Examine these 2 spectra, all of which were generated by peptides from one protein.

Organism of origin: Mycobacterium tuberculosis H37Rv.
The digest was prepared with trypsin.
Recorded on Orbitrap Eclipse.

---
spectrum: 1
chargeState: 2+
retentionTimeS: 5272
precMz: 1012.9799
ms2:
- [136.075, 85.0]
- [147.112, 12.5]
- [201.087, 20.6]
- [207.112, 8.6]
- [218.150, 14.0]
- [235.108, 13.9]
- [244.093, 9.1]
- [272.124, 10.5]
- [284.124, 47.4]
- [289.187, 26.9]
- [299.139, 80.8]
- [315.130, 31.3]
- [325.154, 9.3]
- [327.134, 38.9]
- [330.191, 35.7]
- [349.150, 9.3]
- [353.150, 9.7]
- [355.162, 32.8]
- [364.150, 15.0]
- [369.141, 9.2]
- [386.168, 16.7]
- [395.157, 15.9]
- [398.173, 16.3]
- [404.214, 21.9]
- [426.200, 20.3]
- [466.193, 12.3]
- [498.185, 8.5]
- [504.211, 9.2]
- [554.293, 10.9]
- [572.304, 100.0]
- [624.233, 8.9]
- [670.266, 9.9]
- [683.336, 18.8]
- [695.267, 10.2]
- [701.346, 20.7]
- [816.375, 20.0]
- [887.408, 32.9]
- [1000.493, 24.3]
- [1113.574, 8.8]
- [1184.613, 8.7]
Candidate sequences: {"YYAENAEALLADEPADAAK": "almost certain"}
Interpreted peaks:
136.075	Imm-Y
147.112	y1
201.087	AE internal
207.112	YA-CO internal
218.150	y2
235.108	YA internal
244.093	EN internal
272.124	AEA internal
284.124	PAD internal
289.187	y3
299.139	a2
315.130	AEN internal
327.134	b2
355.162	PADA internal
364.150	YAE internal
386.168	AENA internal
398.173	b3
404.214	y4
426.200	PADAA internal
554.293	y6-H2O
572.304	y6
624.233	b5-NH3
683.336	y7-H2O
695.267	b6-NH3
701.346	y7
816.375	y8
887.408	y9
1000.493	y10
1113.574	y11
1184.613	y12

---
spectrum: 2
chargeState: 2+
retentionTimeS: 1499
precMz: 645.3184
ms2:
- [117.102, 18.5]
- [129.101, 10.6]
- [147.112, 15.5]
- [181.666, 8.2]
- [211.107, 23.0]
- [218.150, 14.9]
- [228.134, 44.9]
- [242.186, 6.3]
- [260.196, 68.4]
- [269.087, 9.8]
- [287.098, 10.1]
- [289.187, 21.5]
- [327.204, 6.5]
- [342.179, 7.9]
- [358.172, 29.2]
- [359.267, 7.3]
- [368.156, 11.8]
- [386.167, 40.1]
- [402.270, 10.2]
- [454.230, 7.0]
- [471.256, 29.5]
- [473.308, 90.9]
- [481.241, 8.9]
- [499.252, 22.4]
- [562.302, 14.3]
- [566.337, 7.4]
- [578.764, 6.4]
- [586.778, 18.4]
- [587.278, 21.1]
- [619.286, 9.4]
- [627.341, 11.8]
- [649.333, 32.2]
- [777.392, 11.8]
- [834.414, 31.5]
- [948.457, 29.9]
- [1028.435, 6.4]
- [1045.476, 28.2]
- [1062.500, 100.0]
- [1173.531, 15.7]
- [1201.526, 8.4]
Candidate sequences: {"VQNNGQSC[Carbamidomethyl]IAAK": "almost certain"}
Interpreted peaks:
129.101	y1-H2O
147.112	y1
211.107	b2-NH3
218.150	y2
228.134	b2
289.187	y3
342.179	b3
402.270	y4
562.302	y5
586.778	y11-H2O²⁺
587.278	y11-H2O²⁺ 13C
649.333	y6
777.392	y7
834.414	y8
948.457	y9
1045.476	y10-NH3
1062.500	y10
1173.531	y11-NH3

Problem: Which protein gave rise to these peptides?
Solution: Succinate-semialdehyde dehydrogenase [NADP(+)] 1 (gabD1, P9WNX9).

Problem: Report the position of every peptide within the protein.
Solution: YYAENAEALLADEPADAAK (93-111), VQNNGQSCIAAK (258-269).

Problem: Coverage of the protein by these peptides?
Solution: A total of 31 of 457 residues (7%).